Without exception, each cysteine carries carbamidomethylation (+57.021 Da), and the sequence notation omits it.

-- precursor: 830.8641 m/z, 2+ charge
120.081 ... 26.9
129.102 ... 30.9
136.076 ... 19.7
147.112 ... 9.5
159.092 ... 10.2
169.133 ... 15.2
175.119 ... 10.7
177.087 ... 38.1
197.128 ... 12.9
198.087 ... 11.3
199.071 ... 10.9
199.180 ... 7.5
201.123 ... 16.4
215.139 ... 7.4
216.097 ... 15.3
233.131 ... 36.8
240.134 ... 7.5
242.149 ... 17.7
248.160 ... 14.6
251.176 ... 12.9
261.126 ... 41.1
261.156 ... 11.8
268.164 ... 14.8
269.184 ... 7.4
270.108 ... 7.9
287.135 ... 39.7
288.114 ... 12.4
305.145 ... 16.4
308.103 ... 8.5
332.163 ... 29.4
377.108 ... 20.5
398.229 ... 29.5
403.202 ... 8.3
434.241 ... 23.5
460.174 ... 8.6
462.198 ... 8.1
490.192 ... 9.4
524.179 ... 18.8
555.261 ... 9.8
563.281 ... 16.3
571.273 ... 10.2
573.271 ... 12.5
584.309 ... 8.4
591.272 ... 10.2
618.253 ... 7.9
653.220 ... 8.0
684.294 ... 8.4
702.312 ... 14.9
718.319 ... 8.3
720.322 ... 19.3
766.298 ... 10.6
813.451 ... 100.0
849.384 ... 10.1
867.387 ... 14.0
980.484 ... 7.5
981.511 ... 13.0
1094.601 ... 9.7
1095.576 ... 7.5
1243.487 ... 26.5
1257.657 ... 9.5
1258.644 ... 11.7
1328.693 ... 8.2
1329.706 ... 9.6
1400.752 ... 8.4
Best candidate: MSGTTLEFCTDIQSA (0.90)
PTMs: only the fixed ones
Elemental formula: C68H109N17O27S2
Monoisotopic mass: 1659.7120 Da
Intensity explained: 30%
Bonds covered: 6 of 14
From protein: Sulfotransferase 1B1 (Sult1b1, Q9QWG7)
Protein positions: 285-299
Organism: Mus musculus
Measured neutral mass: 1659.714 Da
Order taken from the database: M1-L6, C9-D11, S14-A15
Peak annotations: 287.135 y3-H2O, 177.087 y2, 120.081 imm F, 1243.487 b11, 377.108 int(CTD), 720.322 b7, 524.179 int(FCTD), 305.145 y3, 563.281 a6, 702.312 b7-H2O, 867.387 b8, 573.271 b6-H2O, 288.114 y3-NH3, 591.272 b6, 849.384 b8-H2O, 490.192 int(CTDI)

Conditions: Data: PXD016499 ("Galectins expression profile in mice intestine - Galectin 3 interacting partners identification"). The sample originates from Mus musculus. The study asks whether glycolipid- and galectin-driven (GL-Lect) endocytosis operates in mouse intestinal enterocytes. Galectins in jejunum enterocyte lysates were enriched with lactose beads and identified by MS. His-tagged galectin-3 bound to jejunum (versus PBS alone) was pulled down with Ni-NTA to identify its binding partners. The sample: strain: C57BL/6; material: jejunum enterocytes. Enzymatic digestion was performed using trypsin. Frag. method: HCD.